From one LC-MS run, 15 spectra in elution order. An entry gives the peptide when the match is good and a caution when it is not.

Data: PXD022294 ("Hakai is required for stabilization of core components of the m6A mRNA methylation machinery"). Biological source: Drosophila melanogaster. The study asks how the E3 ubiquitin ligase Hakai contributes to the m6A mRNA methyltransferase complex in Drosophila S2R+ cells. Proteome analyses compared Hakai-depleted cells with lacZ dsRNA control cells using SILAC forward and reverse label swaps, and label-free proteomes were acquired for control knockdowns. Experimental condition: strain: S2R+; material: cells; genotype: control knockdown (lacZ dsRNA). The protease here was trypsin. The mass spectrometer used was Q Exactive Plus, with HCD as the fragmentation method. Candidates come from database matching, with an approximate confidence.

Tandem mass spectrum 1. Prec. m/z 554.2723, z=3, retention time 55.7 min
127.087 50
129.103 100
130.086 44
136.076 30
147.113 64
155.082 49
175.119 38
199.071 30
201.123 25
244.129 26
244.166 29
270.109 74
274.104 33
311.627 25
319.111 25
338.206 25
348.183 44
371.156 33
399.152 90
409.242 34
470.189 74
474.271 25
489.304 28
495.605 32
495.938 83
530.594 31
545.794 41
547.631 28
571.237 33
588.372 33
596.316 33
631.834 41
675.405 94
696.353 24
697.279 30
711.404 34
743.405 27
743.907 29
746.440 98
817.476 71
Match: [Delta:H(2)C(2)]-AGDEATSGEAASVDKVK (good)
Fragment matches: 127.087 -> a2, 129.103 -> y1-H2O, 130.086 -> y1-NH3, 147.113 -> y1, 155.082 -> b2, 244.129 -> internal DK, 270.109 -> b3, 274.104 -> internal SGE, 338.206 -> y6²⁺, 371.156 -> a4, 399.152 -> b4, 409.242 -> y8²⁺, 470.189 -> b5, 489.304 -> y4, 545.794 -> y11²⁺, 571.237 -> b6, 588.372 -> y5, 596.316 -> y12²⁺, 631.834 -> y13²⁺, 675.405 -> y6, 696.353 -> y14²⁺, 697.279 -> b8-H2O, 746.440 -> y7, 817.476 -> y8

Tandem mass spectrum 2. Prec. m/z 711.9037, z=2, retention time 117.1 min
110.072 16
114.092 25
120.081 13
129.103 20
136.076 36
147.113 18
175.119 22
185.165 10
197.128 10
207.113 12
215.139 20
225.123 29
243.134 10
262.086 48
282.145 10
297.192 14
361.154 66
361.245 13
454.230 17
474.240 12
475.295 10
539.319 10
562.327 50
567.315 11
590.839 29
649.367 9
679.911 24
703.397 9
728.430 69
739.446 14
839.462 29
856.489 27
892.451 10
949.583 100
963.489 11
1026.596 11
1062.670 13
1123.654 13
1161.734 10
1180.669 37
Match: [Acetyl]-VTGPGIQPNGVTIK (fair)
Fragment matches: 114.092 -> a1, 129.103 -> y1-H2O, 147.113 -> y1, 215.139 -> a2, 225.123 -> b2-H2O, 243.134 -> b2, 282.145 -> b3-H2O, 361.245 -> y3, 454.230 -> b5, 539.319 -> a6, 562.327 -> y11²⁺, 567.315 -> b6, 590.839 -> y12²⁺, 728.430 -> y7, 839.462 -> y8-NH3, 856.489 -> y8, 963.489 -> b10, 1026.596 -> y10, 1123.654 -> y11, 1180.669 -> y12

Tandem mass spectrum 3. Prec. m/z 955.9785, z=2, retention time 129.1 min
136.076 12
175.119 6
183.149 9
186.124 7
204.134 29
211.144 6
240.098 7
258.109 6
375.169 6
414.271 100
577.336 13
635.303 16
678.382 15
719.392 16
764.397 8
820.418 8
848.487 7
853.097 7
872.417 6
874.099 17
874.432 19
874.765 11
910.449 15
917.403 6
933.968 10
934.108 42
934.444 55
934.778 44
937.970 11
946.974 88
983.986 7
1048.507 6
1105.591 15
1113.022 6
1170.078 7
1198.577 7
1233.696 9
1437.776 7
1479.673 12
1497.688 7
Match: [Acetyl]-TNTDGFKEQGITYPIGK (fair)
Fragment matches: 136.076 -> imm. Y, 183.149 -> internal PI-CO, 186.124 -> y2-H2O, 204.134 -> y2, 211.144 -> internal PI, 240.098 -> b2-H2O, 258.109 -> b2, 414.271 -> y4, 577.336 -> y5, 678.382 -> y6, 719.392 -> y13²⁺, 848.487 -> y8, 917.403 -> b8-H2O, 946.974 -> precursor-H2O²⁺, 1105.591 -> y10, 1233.696 -> y11, 1437.776 -> y13, 1479.673 -> b13-H2O, 1497.688 -> b13

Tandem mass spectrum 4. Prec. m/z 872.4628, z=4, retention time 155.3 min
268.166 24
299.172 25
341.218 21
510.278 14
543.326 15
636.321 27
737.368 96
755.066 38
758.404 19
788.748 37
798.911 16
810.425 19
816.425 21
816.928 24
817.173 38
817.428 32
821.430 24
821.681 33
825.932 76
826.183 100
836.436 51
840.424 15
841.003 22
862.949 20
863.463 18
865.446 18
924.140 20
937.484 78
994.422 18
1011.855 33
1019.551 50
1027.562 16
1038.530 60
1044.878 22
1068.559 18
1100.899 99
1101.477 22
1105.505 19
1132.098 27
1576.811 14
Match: AIPAVIEDTEKEKDQIKPDVNLTTVTTSEATK at M+2 (good)
Fragment matches: 268.166 -> internal PAV, 636.321 -> y6, 737.368 -> y7, 825.932 -> y30⁴⁺, 826.183 -> y30⁴⁺ 13C, 836.436 -> y8, 937.484 -> y9, 1011.855 -> y27³⁺, 1038.530 -> y10, 1044.878 -> y28³⁺, 1068.559 -> y29³⁺, 1100.899 -> y30³⁺, 1576.811 -> y15

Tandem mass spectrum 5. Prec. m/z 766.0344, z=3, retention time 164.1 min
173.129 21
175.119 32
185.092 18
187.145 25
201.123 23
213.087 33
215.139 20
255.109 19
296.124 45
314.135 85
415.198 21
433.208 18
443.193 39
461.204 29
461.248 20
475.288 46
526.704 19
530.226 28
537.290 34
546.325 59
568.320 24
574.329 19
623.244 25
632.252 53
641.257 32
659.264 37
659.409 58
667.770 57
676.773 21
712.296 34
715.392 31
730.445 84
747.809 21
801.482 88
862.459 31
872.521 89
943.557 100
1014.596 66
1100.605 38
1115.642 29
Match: LKDSDLENFDQQ[Deamidated]FFGVHQK (speculative); or LKDSDLENFDQ[Deamidated]QFFGVHQK (speculative); or LKDSDLEN[Deamidated]FDQQFFGVHQK (speculative)
Fragment matches for the leading candidate: 568.320 -> y5, 715.392 -> y6, 862.459 -> y7

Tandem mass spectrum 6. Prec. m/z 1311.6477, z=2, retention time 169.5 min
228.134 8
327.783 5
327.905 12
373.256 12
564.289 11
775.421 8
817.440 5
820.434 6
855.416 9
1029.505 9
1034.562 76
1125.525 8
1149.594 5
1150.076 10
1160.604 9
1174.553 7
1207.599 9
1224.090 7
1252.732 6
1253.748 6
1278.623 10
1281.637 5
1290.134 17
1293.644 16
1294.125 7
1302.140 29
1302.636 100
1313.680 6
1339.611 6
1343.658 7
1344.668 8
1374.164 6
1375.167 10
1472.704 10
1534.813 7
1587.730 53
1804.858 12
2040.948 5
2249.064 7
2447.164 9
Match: AHNGALPRPWNEEDANSFLEVVR at M+1 (good)
Fragment matches: 373.256 -> y3, 564.289 -> b6, 817.440 -> b8, 1029.505 -> y17²⁺, 1034.562 -> y9, 1149.594 -> y10, 1150.076 -> y20²⁺, 1174.553 -> b21²⁺, 1224.090 -> b22²⁺, 1278.623 -> y11, 1302.140 -> precursor-H2O²⁺, 1302.636 -> precursor-NH3²⁺, 1343.658 -> b12, 1344.668 -> b12 13C, 1472.704 -> b13, 1587.730 -> b14, 1804.858 -> y15, 2447.164 -> b22

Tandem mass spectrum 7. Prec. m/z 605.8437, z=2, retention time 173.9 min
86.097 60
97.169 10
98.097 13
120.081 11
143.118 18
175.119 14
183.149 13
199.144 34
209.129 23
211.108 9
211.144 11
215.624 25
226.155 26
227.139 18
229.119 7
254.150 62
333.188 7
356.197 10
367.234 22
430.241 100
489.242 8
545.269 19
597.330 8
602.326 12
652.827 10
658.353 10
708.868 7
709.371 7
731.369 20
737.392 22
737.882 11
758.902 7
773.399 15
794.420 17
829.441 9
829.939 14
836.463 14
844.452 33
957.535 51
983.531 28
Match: [Delta:H(2)C(2)]-VQLLELANER (good)
Fragment matches: 86.097 -> imm. L/I, 98.097 -> a1, 175.119 -> y1, 226.155 -> a2, 254.150 -> b2, 367.234 -> b3, 489.242 -> y4, 597.330 -> precursor-NH3²⁺, 602.326 -> y5, 731.369 -> y6, 844.452 -> y7, 957.535 -> y8

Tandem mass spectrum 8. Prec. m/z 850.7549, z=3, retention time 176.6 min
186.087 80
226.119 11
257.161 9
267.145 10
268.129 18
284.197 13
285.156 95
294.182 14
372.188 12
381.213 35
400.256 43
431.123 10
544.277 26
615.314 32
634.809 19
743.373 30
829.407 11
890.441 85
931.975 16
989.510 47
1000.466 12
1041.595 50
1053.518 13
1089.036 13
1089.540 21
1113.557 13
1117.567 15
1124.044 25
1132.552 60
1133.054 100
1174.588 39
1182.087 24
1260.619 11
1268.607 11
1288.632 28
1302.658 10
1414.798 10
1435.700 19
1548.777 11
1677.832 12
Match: NAVSANEGKELFNGQVFQAYSFK at M+2 (firm)
Fragment matches: 186.087 -> b2, 257.161 -> a3, 267.145 -> b3-H2O, 268.129 -> b3-NH3, 285.156 -> b3, 294.182 -> y2, 372.188 -> b4, 381.213 -> y3, 544.277 -> y4, 615.314 -> y5, 743.373 -> y6, 890.441 -> y7, 931.975 -> y16²⁺, 989.510 -> y8, 1000.466 -> b10, 1053.518 -> y18²⁺, 1089.036 -> y19²⁺, 1089.540 -> y19²⁺ 13C, 1113.557 -> b11, 1117.567 -> y9, 1124.044 -> y20-NH3²⁺, 1132.552 -> y20²⁺, 1133.054 -> y20²⁺ 13C, 1174.588 -> y10, 1182.087 -> y21²⁺, 1260.619 -> b12, 1288.632 -> y11, 1435.700 -> y12, 1548.777 -> y13, 1677.832 -> y14

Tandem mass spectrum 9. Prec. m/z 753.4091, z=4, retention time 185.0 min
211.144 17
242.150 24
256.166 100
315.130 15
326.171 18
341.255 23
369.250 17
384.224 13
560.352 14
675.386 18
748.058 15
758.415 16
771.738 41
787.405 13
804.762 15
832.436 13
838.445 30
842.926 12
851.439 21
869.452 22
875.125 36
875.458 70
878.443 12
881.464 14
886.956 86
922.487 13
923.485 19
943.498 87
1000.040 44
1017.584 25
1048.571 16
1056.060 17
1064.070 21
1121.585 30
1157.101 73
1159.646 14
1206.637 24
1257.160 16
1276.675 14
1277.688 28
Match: IAALQTVADQLIAQNHYASNLVDEKRK at M+1 (firm)
Fragment matches: 242.150 -> internal LQ, 256.166 -> b3, 315.130 -> internal ADQ, 341.255 -> a4, 369.250 -> b4, 384.224 -> internal AALQ, 560.352 -> y4, 675.386 -> y5, 748.058 -> y19³⁺, 771.738 -> y20³⁺, 787.405 -> y13²⁺, 804.762 -> y21³⁺, 838.445 -> y22³⁺, 842.926 -> y14-NH3²⁺, 851.439 -> y14²⁺, 878.443 -> y15-NH3²⁺, 886.956 -> y15²⁺, 943.498 -> y16²⁺, 1000.040 -> y17²⁺, 1064.070 -> y18²⁺, 1121.585 -> y19²⁺, 1157.101 -> y20²⁺, 1159.646 -> y10, 1206.637 -> y21²⁺, 1257.160 -> y22²⁺

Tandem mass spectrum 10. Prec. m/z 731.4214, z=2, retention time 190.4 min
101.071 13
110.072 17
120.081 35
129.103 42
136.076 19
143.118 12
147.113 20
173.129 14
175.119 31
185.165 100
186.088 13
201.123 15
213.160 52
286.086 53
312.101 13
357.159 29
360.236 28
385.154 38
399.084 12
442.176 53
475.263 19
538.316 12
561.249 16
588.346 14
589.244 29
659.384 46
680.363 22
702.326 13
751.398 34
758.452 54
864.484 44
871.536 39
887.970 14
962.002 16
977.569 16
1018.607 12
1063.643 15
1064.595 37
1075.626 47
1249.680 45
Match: LVGQSIIAYLQQ[Deamidated]K (fair); or LVGQSIIAYLQ[Deamidated]QK (speculative)
Fragment matches for the leading candidate: 101.071 -> imm. Q, 129.103 -> y1-H2O, 136.076 -> imm. Y, 147.113 -> y1, 185.165 -> a2, 213.160 -> b2, 680.363 -> y5, 751.398 -> y6, 864.484 -> y7, 977.569 -> y8, 1064.595 -> y9, 1249.680 -> y11

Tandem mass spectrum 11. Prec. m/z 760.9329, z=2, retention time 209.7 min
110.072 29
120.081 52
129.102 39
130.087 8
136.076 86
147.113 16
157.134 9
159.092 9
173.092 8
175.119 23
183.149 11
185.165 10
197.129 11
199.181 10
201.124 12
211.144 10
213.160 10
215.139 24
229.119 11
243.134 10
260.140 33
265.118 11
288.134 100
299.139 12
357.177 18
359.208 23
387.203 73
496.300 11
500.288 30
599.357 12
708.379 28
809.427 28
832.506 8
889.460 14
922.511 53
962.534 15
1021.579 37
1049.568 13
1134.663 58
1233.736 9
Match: [Delta:H(2)C(2)]-NFVLVLTPDALHR (good)
Fragment matches: 110.072 -> imm. H, 120.081 -> imm. F, 175.119 -> y1, 185.165 -> internal VL-CO, 197.129 -> internal LT-H2O, 213.160 -> internal VL, 215.139 -> internal LT, 260.140 -> a2, 288.134 -> b2, 359.208 -> a3, 387.203 -> b3, 496.300 -> y4, 500.288 -> b4, 599.357 -> b5, 708.379 -> y6, 809.427 -> y7, 922.511 -> y8, 1021.579 -> y9, 1134.663 -> y10, 1233.736 -> y11

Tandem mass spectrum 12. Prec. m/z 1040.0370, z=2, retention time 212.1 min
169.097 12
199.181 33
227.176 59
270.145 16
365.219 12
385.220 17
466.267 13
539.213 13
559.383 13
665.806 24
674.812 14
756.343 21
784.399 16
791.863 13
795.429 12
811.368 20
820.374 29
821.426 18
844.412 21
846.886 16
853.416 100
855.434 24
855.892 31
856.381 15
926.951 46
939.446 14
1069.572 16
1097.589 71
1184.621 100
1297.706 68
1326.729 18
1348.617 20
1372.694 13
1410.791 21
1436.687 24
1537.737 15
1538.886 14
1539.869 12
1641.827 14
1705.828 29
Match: ILFPATGYM[Oxidation]TLAW[Trp->Kynurenin]QTFAK (good)
Fragment matches: 199.181 -> a2, 227.176 -> b2, 270.145 -> internal PAT, 365.219 -> y3, 466.267 -> y4, 784.399 -> y6, 844.412 -> y15-H2O²⁺, 853.416 -> y15²⁺, 855.434 -> y7, 926.951 -> y16²⁺, 1069.572 -> y9, 1372.694 -> y12-CH4SO, 1436.687 -> y12, 1537.737 -> y13, 1641.827 -> y15-CH4SO, 1705.828 -> y15

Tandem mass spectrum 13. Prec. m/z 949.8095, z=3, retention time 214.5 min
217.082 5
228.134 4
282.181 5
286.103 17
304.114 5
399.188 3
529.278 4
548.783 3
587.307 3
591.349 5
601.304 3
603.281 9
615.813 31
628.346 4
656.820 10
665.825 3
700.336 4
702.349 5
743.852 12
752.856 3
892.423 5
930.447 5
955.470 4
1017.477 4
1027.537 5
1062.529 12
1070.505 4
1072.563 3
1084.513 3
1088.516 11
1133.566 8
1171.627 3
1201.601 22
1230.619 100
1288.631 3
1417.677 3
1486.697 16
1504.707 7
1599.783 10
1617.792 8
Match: SSPFFNHLSAISESIPALGW[Trp->Kynurenin]VC[Nethylmaleimide]VEK (good)
Fragment matches: 217.082 -> internal SE, 282.181 -> internal IPA, 286.103 -> internal SES-H2O, 304.114 -> internal SES, 529.278 -> internal PALGW[Trp->Kynurenin], 601.304 -> b11²⁺, 603.281 -> y4, 615.813 -> y10²⁺, 628.346 -> internal PALGW[Trp->Kynurenin]V, 700.336 -> b13-H2O²⁺, 702.349 -> y5, 743.852 -> b14-H2O²⁺, 752.856 -> b14²⁺, 892.423 -> y6, 930.447 -> b8, 1017.477 -> b9, 1062.529 -> y8, 1070.505 -> b10-H2O, 1088.516 -> b10, 1133.566 -> y9, 1201.601 -> b11, 1230.619 -> y10, 1288.631 -> b12, 1417.677 -> b13, 1486.697 -> b14-H2O, 1504.707 -> b14, 1599.783 -> b15-H2O, 1617.792 -> b15

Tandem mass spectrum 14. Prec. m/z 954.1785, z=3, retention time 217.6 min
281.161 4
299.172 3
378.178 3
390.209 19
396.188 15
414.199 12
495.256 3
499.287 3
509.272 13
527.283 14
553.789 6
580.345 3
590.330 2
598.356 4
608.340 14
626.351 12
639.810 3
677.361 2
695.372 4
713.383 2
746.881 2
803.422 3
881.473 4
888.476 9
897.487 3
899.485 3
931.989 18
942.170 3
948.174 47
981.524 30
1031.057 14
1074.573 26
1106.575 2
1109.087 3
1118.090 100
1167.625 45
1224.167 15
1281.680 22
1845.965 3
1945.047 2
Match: [Acetyl]-AGKDLVSSVVSGLLTIGDRFGGALDGSAR (fair); or AGK[Acetyl]DLVSSVVSGLLTIGDRFGGALDGSAR (speculative)
Fragment matches for the leading candidate: 281.161 -> b3-H2O, 299.172 -> b3, 390.209 -> y4, 396.188 -> b4-H2O, 414.199 -> b4, 499.287 -> a5, 509.272 -> b5-H2O, 527.283 -> b5, 553.789 -> y11²⁺, 598.356 -> a6, 608.340 -> b6-H2O, 626.351 -> b6, 639.810 -> y13²⁺, 695.372 -> b7-H2O, 713.383 -> b7, 746.881 -> y15²⁺, 803.422 -> y16²⁺, 881.473 -> b9-H2O, 888.476 -> y18²⁺, 897.487 -> y27³⁺, 899.485 -> b9, 931.989 -> y19²⁺, 948.174 -> precursor-H2O³⁺, 981.524 -> y20²⁺, 1031.057 -> y21²⁺, 1074.573 -> y22²⁺, 1106.575 -> y11, 1109.087 -> y23-H2O²⁺, 1118.090 -> y23²⁺, 1167.625 -> y24²⁺, 1224.167 -> y25²⁺, 1281.680 -> y26²⁺

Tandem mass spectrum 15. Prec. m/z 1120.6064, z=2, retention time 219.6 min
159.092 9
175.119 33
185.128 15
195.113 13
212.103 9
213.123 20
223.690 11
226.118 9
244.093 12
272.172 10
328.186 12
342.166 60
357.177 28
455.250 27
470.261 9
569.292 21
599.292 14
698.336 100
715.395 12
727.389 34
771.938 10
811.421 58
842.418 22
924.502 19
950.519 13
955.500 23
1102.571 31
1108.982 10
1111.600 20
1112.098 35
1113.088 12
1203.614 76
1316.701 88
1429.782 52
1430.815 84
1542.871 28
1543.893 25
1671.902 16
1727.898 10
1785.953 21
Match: [Acetyl]-VAELNELIITFLDKNFYR (good)
Fragment matches: 175.119 -> y1, 185.128 -> a2, 195.113 -> b2-H2O, 213.123 -> b2, 244.093 -> internal NE, 342.166 -> b3, 357.177 -> internal ELN, 455.250 -> b4, 470.261 -> internal LNEL, 569.292 -> b5, 599.292 -> y4, 698.336 -> b6, 715.395 -> y11²⁺, 727.389 -> y5, 771.938 -> y12²⁺, 811.421 -> b7, 842.418 -> y6, 924.502 -> b8, 955.500 -> y7, 1102.571 -> y8, 1111.600 -> precursor-H2O²⁺, 1112.098 -> precursor-NH3²⁺, 1203.614 -> y9, 1316.701 -> y10, 1429.782 -> y11, 1542.871 -> y12, 1671.902 -> y13, 1785.953 -> y14